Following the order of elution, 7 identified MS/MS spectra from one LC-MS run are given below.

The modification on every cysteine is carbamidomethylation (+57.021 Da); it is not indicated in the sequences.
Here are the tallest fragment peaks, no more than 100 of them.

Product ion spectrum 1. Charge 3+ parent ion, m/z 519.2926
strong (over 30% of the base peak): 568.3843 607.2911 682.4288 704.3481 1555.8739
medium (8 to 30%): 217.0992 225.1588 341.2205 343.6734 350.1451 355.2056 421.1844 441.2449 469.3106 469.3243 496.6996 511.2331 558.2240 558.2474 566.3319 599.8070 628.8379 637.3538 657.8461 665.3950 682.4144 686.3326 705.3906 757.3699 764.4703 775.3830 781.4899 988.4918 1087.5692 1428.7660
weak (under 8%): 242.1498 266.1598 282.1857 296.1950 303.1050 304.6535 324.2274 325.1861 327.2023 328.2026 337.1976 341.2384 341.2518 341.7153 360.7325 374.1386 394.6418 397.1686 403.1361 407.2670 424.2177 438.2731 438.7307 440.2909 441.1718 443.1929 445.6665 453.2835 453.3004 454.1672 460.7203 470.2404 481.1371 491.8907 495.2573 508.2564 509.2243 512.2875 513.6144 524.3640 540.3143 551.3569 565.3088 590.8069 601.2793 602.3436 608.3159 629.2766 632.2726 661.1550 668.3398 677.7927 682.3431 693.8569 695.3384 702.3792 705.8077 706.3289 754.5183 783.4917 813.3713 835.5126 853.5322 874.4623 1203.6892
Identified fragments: 355.2056 is y3, 470.2404 is y4, 607.2911 is y5, 704.3481 is y6, 775.3830 is y7, 874.4623 is y8, 988.4918 is y9, 1087.5692 is y10, 608.3159 is y11(2+), 657.8461 is y12(2+), 341.2518 is b3, 469.3106 is b4, 568.3843 is b5, 682.4288 is b6, 341.7153 is b6(2+), 781.4899 is b7, 705.3906 is b13(2+), 266.1598 is y2-H2O, 337.1976 is y3-H2O, 686.3326 is y6-H2O, 343.6734 is y6-H2O(2+), 757.3699 is y7-H2O, 599.8070 is y11-NH3(2+), 225.1588 is b2-NH3, 324.2274 is b3-NH3, 551.3569 is b5-NH3, 665.3950 is b6-NH3, 764.4703 is b7-NH3, 835.5126 is b8-NH3, 513.6144 is prec-NH3(3+), 1555.8739 is prec, 327.2023 is internal VQV, 341.2205 is internal LVQ, 350.1451 is internal PHD, 421.1844 is internal APHD, 441.2449 is internal VQVN
Plausible peptides:
* KLVQVNVAPHDAHK (confidence 99%)
Share of listed intensity explained: 59% | From protein: Myo-inositol catabolism protein IolD (iolD, A0A0H3C735) | Measured neutral mass: 1554.856 Da

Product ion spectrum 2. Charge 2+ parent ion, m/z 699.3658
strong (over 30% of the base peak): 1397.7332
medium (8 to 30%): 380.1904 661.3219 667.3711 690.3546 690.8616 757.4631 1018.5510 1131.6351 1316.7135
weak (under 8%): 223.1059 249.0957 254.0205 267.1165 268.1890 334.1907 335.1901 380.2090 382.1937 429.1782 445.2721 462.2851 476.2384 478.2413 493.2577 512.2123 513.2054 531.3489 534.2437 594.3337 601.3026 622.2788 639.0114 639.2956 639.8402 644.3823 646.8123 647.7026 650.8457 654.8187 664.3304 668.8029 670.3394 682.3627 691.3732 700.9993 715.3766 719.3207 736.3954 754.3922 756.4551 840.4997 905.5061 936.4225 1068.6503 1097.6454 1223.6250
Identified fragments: 644.3823 is y5, 757.4631 is y6, 1018.5510 is y8, 1131.6351 is y9, 380.1904 is b3, 1223.6250 is b10, 840.4997 is y7-CH4SO, 249.0957 is b2-H2O, 667.3711 is prec-CH4SO(2+), 690.3546 is prec-H2O(2+), 690.8616 is prec-NH3(2+), 1397.7332 is prec
Plausible peptides:
* EHLNM[Oxidation]LNNLKR (confidence 98%)
Share of listed intensity explained: 53% | From protein: Sec translocon accessory complex subunit YajC (CCNA_02071, A0A0H3CB17) | Measured neutral mass: 1396.717 Da

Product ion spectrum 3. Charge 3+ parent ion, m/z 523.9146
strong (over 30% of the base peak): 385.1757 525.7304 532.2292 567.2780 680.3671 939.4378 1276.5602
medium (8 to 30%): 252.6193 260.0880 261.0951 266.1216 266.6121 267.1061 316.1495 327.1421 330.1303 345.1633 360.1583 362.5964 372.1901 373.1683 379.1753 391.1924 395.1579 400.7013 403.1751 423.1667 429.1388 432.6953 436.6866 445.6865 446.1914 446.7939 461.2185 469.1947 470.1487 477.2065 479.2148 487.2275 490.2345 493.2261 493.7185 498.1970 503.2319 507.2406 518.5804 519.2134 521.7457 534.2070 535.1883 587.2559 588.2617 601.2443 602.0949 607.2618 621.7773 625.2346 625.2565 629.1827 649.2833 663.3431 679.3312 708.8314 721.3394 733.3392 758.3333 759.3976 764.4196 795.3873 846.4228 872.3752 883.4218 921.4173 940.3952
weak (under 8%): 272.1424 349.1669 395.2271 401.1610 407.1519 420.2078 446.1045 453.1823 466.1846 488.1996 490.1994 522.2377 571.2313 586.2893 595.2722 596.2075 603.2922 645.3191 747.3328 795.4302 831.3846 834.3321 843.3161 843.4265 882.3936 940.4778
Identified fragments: 395.2271 is y3, 567.2780 is y5, 680.3671 is y6, 795.3873 is y7, 939.4378 is y9, 266.1216 is b2, 532.2292 is b4, 266.6121 is b4(2+), 316.1495 is b5(2+), 445.6865 is b8(2+), 588.2617 is b11(2+), 1276.5602 is b12, 493.2261 is y4-NH3, 663.3431 is y6-NH3, 921.4173 is y9-H2O, 461.2185 is y9-H2O(2+), 385.1757 is b3-H2O, 758.3333 is b7-NH3, 379.1753 is b7-H2O(2+), 872.3752 is b8-H2O, 436.6866 is b8-H2O(2+), 493.7185 is b9-NH3(2+), 521.7457 is b10-H2O(2+), 522.2377 is b10-NH3(2+), 260.0880 is internal GSD, 267.1061 is internal HE, 373.1683 is internal EVGS
Plausible peptides:
* HQHEVGSDLGDTFK (confidence 99%)
Share of listed intensity explained: 43% | From protein: Isocitrate lyase (CCNA_01841, A0A0H3C983) | Measured neutral mass: 1568.722 Da

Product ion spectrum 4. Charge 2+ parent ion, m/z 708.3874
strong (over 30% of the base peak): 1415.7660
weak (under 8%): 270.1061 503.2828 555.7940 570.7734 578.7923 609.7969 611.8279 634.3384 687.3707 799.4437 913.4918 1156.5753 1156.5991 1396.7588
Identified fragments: 503.2828 is y4, 799.4437 is b7, 913.4918 is b8, 1156.5753 is b10, 578.7923 is b10(2+), 1415.7660 is prec
Plausible peptides:
* LSRPMTINQDLK (confidence 90%)
Share of listed intensity explained: 85% | From protein: Type I restriction-modification system specificity subunit (CCNA_00657, A0A0H3C7H7) | Measured neutral mass: 1414.760 Da

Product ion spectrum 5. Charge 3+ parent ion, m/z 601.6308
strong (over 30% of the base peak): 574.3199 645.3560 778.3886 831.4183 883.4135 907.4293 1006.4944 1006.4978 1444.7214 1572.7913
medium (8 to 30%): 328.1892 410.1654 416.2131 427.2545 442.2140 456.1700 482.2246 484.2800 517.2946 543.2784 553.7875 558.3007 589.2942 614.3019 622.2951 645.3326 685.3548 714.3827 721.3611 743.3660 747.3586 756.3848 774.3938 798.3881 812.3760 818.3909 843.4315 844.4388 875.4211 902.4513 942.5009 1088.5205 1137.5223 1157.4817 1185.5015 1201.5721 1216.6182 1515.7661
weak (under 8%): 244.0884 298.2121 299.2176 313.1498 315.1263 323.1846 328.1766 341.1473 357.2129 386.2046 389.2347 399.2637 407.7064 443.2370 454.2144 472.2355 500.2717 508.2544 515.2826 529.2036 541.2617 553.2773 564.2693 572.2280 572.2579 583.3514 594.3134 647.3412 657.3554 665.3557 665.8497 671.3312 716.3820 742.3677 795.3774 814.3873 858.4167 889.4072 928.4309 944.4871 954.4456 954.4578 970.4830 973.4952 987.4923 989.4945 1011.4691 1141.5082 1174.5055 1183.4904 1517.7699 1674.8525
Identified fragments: 389.2347 is y3, 517.2946 is y4, 574.3199 is y5, 645.3560 is y6, 323.1846 is y6(2+), 774.3938 is y7, 831.4183 is y8, 416.2131 is y8(2+), 902.4513 is y9, 973.4952 is y10, 1088.5205 is y11, 1216.6182 is y12, 665.3557 is y13(2+), 1444.7214 is y14, 1515.7661 is y15, 1572.7913 is y16, 500.2717 is y4-NH3, 756.3848 is y7-H2O, 814.3873 is y8-NH3, 407.7064 is y8-NH3(2+), 778.3886 is y16-NH3(2+), 341.1473 is b4-H2O, 456.1700 is b5-H2O, 812.3760 is b8-H2O, 883.4135 is b9-H2O, 442.2140 is b9-H2O(2+), 954.4578 is b10-H2O, 1011.4691 is b11-H2O, 1141.5082 is b12-NH3, 357.2129 is internal DLK, 386.2046 is internal KDAA
Plausible peptides:
* ETGADLKDAAGEAGQELK (confidence 99%)
Share of listed intensity explained: 50% | From protein: Conserved cell surface protein (CCNA_00282, A0A0H3C471) | Measured neutral mass: 1801.871 Da

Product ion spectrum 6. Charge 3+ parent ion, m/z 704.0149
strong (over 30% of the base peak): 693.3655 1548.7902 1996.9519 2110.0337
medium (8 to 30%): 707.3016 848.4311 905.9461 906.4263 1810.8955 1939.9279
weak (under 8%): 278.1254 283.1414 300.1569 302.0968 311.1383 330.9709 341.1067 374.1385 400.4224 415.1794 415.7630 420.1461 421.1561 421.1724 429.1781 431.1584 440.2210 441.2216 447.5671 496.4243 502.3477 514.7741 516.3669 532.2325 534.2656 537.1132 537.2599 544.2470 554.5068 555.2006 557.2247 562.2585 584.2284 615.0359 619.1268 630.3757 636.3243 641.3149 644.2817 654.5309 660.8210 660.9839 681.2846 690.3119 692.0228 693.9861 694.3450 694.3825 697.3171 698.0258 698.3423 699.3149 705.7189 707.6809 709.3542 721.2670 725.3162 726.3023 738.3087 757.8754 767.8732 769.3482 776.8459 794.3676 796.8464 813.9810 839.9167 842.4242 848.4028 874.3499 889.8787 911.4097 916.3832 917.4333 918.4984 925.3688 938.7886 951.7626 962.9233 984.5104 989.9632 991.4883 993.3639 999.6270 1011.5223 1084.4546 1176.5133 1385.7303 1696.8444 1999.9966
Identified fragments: 630.3757 is y5, 1385.7303 is y12, 693.3655 is y12(2+), 1548.7902 is y13, 848.4311 is y14(2+), 1810.8955 is y15, 905.9461 is y15(2+), 1939.9279 is y16, 1996.9519 is y17, 300.1569 is b3, 415.1794 is b4, 562.2585 is b5, 725.3162 is b6, 636.3243 is y11-NH3(2+), 839.9167 is y14-NH3(2+), 989.9632 is y17-H2O(2+), 544.2470 is b5-H2O, 707.3016 is b6-H2O, 796.8464 is b14-NH3(2+), 697.3171 is a6, 698.3423 is prec-NH3(3+), 2110.0337 is prec, 283.1414 is internal FY-CO, 302.0968 is internal GED, 311.1383 is internal FY
Plausible peptides:
* LGEDFYPNTDEAKEQLIK (confidence 90%)
Share of listed intensity explained: 66% | From protein: Conserved hypothetical cytosolic protein (CCNA_01139, A0A0H3C6K4) | Measured neutral mass: 2109.023 Da

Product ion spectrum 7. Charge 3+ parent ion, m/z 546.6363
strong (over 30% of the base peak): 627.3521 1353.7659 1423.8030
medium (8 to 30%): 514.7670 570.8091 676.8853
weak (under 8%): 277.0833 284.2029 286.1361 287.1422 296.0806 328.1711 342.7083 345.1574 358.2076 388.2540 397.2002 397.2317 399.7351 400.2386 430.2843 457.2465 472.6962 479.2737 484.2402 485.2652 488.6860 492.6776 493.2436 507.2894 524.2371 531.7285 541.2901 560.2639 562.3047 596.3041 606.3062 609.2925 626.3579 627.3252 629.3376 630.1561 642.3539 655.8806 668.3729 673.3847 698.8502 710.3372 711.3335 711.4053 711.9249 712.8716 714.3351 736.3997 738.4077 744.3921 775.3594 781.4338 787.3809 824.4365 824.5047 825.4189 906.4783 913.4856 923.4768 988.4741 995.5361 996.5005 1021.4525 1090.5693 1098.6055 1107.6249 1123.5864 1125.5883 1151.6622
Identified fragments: 642.3539 is y6, 399.7351 is y7(2+), 913.4856 is y8, 457.2465 is y8(2+), 570.8091 is y10(2+), 627.3521 is y11(2+), 676.8853 is y12(2+), 1423.8030 is y13, 286.1361 is b3, 781.4338 is y7-NH3, 1123.5864 is y10-NH3, 668.3729 is y12-NH3(2+), 596.3041 is b11-NH3(2+)
Plausible peptides:
* DVAVILNDRPDLAAR (confidence 99%)
Share of listed intensity explained: 54% | From protein: Thiamine-phosphate synthase (thiE, A0A0H3CD41) | Measured neutral mass: 1636.887 Da

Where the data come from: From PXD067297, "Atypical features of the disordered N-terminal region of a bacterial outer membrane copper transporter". Organism(s): Caulobacter vibrioides NA1000. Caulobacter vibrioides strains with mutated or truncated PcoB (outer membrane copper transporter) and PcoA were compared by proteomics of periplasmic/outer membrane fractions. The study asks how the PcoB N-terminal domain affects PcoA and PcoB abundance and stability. Sample conditions: strain: NA1000; medium: PYE. The protease used was trypsin. MS instrument: timsTOF Pro.